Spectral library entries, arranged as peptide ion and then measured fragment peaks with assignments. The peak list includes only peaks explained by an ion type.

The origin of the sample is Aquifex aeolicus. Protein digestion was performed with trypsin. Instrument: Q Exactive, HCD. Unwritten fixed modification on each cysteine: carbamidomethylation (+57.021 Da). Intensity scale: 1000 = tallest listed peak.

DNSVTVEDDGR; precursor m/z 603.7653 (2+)
157.109;31(y1-18) 159.111;27(int(SV-28)) 173.128;31(int(VT-28)) 175.119;56(y1) 187.107;25(int(SV))
201.123;77(int(VT)) 202.082;31(a2) 212.066;46(b2-18) 213.051;51(b2-17) 229.117;100(int(VE))
230.077;256(b2) 232.141;219(y2) 289.114;48(a3) 299.099;484(b3-18) 317.109;202(b3)
347.166;128(y3) 398.167;83(b4-18) 462.195;93(y4) 480.222;45(y9-18^2) 499.217;49(b5-18)
500.200;29(b5-17) 574.209;26(y5-17) 591.236;283(y5) 690.304;219(y6) 773.339;26(y7-18)
791.353;1000(y7) 890.420;200(y8) 977.460;172(y9)
Reliability: 99%

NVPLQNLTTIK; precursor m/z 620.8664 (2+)
186.124;1000(a2) 214.118;192(b2) 260.196;81(y2) 339.202;105(int(PLQ)) 462.292;82(y4)
505.801;70(y9-17^2) 514.311;667(y9^2) 575.380;63(y5) 689.420;158(y6) 800.459;102(y7-17)
817.482;340(y7) 930.563;224(y8) 1027.615;898(y9)
Reliability: 99%

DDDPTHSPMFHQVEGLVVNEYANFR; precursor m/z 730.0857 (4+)
175.119;126(y1) 214.118;110(int(VN)) 216.098;72(int(NE-28)) 226.082;85(int(NE-18)) 244.092;123(int(NE))
322.186;102(y2) 419.201;55(y3-17) 436.229;210(y3) 507.266;829(y4) 640.755;72(b11^2)
670.330;794(y5) 681.250;60(b6) 704.780;288(b12^2) 754.315;264(b13^2) 768.275;114(b7)
781.367;76(y6-18) 799.370;400(y6) 818.833;218(b14^2) 847.346;959(b15^2) 894.890;74(b16-18^2)
895.393;99(b16-18^2 iso1) 896.388;200(y7-17) 903.889;1000(b16^2) 913.415;765(y7) 944.424;74(b17-18^2)
953.423;525(b17^2) 995.457;134(y8-17) 1002.956;97(b18^2) 1012.483;191(y8) 1059.982;55(b19^2)
1143.444;69(b10) 1280.502;98(b11)
Reliability: 99%

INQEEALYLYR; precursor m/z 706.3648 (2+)
175.119;396(y1) 185.127;108(int(AL)) 200.138;117(a2) 211.108;173(b2-17) 228.134;406(b2)
243.108;300(int(NQ)) 338.182;326(y2) 339.162;128(b3-17) 356.192;209(b3) 451.266;384(y3)
583.794;357(y9-18^2) 614.330;764(y4) 727.412;348(y5) 798.452;913(y6) 927.489;1000(y7)
1056.536;956(y8) 1184.585;649(y9) 1298.631;157(y10)
Reliability: 99%

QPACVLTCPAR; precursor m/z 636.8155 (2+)
169.096;25(int(PA)) 175.119;98(y1) 204.079;22(int(AC-28)) 208.108;188(b2-18) 209.092;56(b2-17)
232.074;56(int(AC)) 297.156;74(b3) 326.182;42(y3-17) 331.142;25(int(ACV)) 343.208;112(y3)
440.161;135(b4-17) 503.239;121(y4) 539.229;44(b5-17) 604.285;278(y5) 627.807;1000(precursor-18^2)
699.363;22(y6-18) 717.370;513(y6) 816.439;215(y7) 912.405;31(b8-18) 976.470;101(y8)
1047.505;216(y9)
Reliability: 99%